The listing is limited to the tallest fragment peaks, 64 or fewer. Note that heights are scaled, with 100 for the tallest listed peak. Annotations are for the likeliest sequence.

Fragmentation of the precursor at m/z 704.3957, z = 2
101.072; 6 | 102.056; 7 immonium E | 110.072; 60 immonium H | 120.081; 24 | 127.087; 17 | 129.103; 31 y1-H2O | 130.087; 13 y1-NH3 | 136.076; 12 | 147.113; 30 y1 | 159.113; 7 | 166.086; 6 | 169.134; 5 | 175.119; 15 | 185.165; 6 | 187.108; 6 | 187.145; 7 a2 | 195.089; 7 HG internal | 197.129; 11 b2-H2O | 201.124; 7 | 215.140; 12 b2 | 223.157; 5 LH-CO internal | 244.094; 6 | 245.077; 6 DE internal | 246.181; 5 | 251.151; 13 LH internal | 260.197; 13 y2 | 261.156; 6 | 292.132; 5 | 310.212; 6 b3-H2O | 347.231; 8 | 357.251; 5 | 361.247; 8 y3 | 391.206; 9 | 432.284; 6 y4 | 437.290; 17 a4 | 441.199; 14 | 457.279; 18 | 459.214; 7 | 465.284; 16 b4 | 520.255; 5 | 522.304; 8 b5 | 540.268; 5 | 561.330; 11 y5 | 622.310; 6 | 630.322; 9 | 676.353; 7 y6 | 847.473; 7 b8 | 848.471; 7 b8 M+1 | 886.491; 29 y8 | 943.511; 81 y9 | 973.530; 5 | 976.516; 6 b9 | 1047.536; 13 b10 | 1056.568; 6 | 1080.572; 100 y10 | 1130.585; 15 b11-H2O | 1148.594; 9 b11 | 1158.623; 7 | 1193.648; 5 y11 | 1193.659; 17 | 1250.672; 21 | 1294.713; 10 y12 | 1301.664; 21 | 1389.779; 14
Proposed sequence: ITLHGPLDEATLK - 0.50 or LTLHGPLDEATLK - 0.50

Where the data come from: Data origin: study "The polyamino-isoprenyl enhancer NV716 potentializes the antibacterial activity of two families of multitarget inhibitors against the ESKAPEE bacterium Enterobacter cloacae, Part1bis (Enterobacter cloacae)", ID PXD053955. Material from Enterobacter cloacae was analysed. Conditions of this sample: strain: ATCC 23355; material: cell lysate; extract: streptavidin enrichment of click-labelled proteins. Cleaved with trypsin. Mass spectrometer used: Q Exactive Plus. The software merged each recognised isotope cluster into one peak at charge 1.